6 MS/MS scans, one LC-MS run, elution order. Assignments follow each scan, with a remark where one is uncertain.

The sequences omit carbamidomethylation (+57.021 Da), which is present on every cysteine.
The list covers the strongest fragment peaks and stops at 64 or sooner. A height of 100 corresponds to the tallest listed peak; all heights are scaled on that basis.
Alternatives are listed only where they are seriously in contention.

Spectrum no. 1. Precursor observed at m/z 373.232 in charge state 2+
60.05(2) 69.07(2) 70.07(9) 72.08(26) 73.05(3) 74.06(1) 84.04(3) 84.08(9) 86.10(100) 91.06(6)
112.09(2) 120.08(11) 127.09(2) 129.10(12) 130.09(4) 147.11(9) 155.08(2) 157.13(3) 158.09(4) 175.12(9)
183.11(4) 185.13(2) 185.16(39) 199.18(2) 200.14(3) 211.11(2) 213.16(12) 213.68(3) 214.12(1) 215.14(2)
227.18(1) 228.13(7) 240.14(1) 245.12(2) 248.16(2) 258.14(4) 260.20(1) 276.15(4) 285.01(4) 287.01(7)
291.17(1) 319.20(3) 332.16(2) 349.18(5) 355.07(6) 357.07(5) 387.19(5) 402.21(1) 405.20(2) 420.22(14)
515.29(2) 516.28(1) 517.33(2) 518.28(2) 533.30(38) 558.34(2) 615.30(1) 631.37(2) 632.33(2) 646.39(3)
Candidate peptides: {"VILASSR": "85%"}
Fragment matches: y1 (175.12), y3 (349.18), y4 (420.22), y5 (533.30), y6 (646.39), b2 (213.16), y1-NH3 (158.09), y2-NH3 (245.12), y3-NH3 (332.16), y4-H2O (402.21), y5-H2O (515.29), y5-NH3 (516.28), a2 (185.16), LA-CO internal (157.13), LA internal (185.13), IL-CO internal (199.18), IL internal (227.18), imm. S (60.05), imm. V (72.08), imm. L/I (86.10), imm. R-NH3 (112.09)

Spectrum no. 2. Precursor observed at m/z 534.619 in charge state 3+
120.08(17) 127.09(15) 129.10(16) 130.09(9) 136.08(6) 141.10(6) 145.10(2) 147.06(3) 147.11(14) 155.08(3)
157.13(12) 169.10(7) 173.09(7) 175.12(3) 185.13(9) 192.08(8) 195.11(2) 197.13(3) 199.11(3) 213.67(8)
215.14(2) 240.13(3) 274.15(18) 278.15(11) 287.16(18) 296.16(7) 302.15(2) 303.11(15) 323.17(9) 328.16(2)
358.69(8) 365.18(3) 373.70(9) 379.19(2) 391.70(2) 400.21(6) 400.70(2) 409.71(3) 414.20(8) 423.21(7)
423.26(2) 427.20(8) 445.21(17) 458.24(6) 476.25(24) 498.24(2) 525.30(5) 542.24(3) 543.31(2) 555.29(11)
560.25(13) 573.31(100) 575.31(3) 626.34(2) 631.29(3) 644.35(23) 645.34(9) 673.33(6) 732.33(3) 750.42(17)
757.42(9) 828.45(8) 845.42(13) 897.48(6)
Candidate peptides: unidentified

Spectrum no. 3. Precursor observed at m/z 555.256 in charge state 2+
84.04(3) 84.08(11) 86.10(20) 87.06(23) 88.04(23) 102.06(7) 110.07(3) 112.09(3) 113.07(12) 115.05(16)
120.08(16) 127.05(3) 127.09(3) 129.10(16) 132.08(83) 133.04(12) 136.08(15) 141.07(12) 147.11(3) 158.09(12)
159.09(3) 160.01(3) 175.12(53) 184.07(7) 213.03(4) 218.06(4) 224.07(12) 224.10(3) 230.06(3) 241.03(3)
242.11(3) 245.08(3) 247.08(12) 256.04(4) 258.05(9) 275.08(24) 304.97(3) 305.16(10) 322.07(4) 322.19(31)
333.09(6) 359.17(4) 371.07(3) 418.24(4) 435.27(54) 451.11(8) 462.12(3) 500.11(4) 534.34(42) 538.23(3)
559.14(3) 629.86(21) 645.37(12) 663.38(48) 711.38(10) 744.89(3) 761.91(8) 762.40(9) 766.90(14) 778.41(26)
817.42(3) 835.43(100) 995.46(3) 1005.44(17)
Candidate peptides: not identified

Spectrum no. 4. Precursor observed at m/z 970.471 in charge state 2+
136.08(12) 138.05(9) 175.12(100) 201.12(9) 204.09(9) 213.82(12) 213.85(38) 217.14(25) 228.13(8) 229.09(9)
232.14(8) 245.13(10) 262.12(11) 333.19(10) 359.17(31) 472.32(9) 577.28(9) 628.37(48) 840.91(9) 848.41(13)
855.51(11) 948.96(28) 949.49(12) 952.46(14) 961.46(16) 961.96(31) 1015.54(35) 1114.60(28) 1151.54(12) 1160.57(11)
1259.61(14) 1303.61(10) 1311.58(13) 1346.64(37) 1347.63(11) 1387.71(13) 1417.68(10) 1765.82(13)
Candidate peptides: none found

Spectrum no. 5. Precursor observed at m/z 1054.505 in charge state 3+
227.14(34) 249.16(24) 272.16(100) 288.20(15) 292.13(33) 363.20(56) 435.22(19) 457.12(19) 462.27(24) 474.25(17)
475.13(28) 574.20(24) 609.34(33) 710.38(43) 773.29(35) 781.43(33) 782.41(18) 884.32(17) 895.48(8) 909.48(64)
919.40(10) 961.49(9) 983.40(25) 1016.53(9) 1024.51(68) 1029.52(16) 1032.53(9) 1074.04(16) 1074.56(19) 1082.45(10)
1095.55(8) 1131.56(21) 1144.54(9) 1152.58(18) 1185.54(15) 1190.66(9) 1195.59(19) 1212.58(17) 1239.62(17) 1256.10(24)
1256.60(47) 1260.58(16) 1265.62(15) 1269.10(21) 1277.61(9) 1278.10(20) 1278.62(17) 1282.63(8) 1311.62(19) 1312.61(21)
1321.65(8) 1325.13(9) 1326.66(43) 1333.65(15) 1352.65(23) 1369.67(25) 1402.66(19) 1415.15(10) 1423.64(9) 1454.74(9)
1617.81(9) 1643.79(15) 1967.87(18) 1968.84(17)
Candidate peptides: no reliable match

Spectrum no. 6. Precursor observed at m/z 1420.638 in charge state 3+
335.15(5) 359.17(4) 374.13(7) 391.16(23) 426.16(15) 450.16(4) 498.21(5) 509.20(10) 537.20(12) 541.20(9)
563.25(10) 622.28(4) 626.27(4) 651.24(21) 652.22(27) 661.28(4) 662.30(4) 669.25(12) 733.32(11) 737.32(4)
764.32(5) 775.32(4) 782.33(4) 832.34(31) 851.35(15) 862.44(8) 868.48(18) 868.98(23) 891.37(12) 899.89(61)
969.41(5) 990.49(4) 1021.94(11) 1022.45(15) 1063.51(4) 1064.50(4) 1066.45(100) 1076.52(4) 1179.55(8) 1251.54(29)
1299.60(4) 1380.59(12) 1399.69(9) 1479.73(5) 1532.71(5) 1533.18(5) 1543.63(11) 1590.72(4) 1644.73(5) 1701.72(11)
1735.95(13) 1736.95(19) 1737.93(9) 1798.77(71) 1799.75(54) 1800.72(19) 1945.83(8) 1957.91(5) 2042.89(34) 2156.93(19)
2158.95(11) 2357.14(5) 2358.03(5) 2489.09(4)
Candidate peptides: unknown

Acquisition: The material is from Dreissena polymorpha. Protease for the digest: trypsin. Mass spectrometer: Q Exactive.